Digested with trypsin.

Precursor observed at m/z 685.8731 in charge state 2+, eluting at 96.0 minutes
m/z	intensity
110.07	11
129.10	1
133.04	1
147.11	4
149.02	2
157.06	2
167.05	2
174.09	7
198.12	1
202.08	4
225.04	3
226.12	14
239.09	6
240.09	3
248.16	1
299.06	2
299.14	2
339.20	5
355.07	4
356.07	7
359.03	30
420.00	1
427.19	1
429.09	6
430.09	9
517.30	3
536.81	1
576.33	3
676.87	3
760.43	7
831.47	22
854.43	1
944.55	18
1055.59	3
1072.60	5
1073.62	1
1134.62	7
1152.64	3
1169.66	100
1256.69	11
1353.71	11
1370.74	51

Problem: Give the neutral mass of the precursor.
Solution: Subtract 1.00728 from the m/z and multiply the result by 2: 1369.732 Da.

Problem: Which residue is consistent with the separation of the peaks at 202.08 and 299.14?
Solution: The peaks are 97.06 apart, matching proline (P) with residue mass 97.05.

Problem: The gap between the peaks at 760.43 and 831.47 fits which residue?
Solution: Observed 71.04, residue mass 71.04, matched to alanine (A).

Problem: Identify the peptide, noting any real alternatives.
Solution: NSPQLASRPTATK (very high, 99%)

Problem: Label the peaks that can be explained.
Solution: y1 147.11, y2 248.16, y5 517.30, y7 760.43, y8 831.47, y9 944.55, y10 1072.60, y10^2 536.81, y11 1169.66, y12 1256.69, b2 202.08, b3 299.14, b4 427.19, y1-18 129.10, y10-17 1055.59, y11-17 1152.64, y11-18^2 576.33, a2 174.09, parent-18^2 676.87, parent 1370.74, PQ-28 internal 198.12, PQ internal 226.12, PQL internal 339.20

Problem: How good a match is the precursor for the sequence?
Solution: Using the theoretical m/z of 685.8730, one obtains an error of +0.2 ppm.

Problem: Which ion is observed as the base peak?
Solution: The peak at m/z 1169.66 is the ion y11, which here means the last 11 residues (PQLASRPTATK), charge 1+.